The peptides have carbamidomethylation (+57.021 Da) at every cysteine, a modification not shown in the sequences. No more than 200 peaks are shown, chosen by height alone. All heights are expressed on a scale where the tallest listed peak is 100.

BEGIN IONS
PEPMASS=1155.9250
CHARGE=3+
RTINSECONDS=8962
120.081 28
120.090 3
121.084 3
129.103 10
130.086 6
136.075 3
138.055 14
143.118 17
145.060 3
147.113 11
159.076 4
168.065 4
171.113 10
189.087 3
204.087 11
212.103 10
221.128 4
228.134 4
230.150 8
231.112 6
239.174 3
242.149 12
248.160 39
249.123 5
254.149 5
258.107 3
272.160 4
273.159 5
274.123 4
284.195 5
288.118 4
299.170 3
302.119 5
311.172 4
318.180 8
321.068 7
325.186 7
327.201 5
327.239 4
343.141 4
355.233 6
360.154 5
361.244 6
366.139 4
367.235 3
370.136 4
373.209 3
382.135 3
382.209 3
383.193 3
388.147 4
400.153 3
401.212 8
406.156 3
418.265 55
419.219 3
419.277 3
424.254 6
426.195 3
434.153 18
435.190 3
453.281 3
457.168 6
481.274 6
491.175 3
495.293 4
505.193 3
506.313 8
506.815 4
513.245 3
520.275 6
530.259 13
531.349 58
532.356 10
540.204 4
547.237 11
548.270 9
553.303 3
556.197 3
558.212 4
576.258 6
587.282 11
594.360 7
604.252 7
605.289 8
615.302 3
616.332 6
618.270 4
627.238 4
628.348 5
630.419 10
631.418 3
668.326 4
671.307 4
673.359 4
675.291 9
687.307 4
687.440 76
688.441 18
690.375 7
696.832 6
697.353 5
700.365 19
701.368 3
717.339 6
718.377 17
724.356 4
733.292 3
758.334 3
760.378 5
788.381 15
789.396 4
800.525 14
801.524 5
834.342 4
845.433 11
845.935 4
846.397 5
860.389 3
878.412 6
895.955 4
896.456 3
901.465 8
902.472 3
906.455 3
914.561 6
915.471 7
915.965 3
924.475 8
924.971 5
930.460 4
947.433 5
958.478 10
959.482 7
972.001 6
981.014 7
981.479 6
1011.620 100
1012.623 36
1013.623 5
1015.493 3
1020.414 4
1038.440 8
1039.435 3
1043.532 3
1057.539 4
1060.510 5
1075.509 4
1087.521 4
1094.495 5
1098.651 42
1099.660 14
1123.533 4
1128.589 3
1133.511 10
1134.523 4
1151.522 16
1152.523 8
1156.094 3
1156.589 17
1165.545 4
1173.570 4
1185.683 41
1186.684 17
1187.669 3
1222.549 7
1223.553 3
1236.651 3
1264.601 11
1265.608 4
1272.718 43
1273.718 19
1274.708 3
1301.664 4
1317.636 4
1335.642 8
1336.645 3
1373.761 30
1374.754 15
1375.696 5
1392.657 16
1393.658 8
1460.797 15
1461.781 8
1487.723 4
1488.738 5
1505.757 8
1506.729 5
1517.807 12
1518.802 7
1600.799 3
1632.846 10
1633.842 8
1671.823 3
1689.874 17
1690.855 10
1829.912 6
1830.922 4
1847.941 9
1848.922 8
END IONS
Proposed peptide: GIFTEGICCIIAGLLGTGN(deam)GSTSSSPNIGVLGITK - 98%
PTMs: deamidation on N19; Chemical formula: C149H249N39O51S2; Theoretical neutral mass: 3464.7531 Da; Share of listed intensity explained: 74%; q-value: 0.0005; Order not shown by the fragments: G1-I2, T4-E5
Peak assignments:
147.113  y1
248.160  y2
361.244  y3
418.265  y4
531.349  y5
630.419  y6
687.440  y7
800.525  y8
914.561  y9
1011.620  y10
506.313  y10^2
1098.651  y11
1185.683  y12
1272.718  y13
1373.761  y14
1460.797  y15
1517.807  y16
1632.846  y17
1689.874  y18
845.433  y18^2
895.955  y19^2
1847.941  y20
924.475  y20^2
981.014  y21^2
171.113  b2
318.180  b3
548.270  b5
605.289  b6
718.377  b7
878.412  b8
1038.440  b9
1151.522  b10
1264.601  b11
1335.642  b12
1392.657  b13
1505.757  b14
129.103  y1-H2O
130.086  y1-NH3
230.150  y2-H2O
628.348  y13-NH3^2
1829.912  y20-H2O
915.471  y20-H2O^2
972.001  y21-H2O^2
530.259  b5-H2O
587.282  b6-H2O
700.365  b7-H2O
860.389  b8-H2O
1133.511  b10-H2O
1317.636  b12-H2O
1487.723  b14-H2O
143.118  a2
520.275  a5
1123.533  a10
145.060  internal GS
159.076  internal GT
189.087  internal ST
212.103  internal PN
221.128  internal FT-CO
228.134  internal NI
231.112  internal FT-H2O
242.149  internal IAG
249.123  internal FT
254.149  internal LGT-H2O
272.160  internal LGT
274.123  internal IC
284.195  internal GLL
288.118  internal TEG
321.068  internal CC
325.186  internal PNI
327.201  internal GVLG
355.233  internal IIAG
382.209  internal PNIG
434.153  internal ICC
435.190  internal FTEG
481.274  internal PNIGV
491.175  internal GICC
547.237  internal ICCI
594.360  internal PNIGVL
120.081  F immonium
121.084  F immonium+i
506.815  y10^2+i
532.356  y5+i
631.418  y6+i
688.441  y7+i
701.368  b7-H2O+i
801.524  y8+i
845.935  y18^2+i
896.456  y19^2+i
915.965  y20-H2O^2+i
924.971  y20^2+i
1012.623  y10+i
1013.623  y10+2i
1039.435  b9+i
1099.660  y11+i
1134.523  b10-H2O+i
1152.523  b10+i
1186.684  y12+i
1265.608  b11+i
1273.718  y13+i
1336.645  b12+i
1374.754  y14+i
1393.658  b13+i
1488.738  b14-H2O+i
1518.802  y16+i
1633.842  y17+i
1830.922  y20-H2O+i

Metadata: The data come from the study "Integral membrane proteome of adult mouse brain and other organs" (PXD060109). Sampled organism(s): Mus musculus. The protein sample was treated with trypsin for digestion.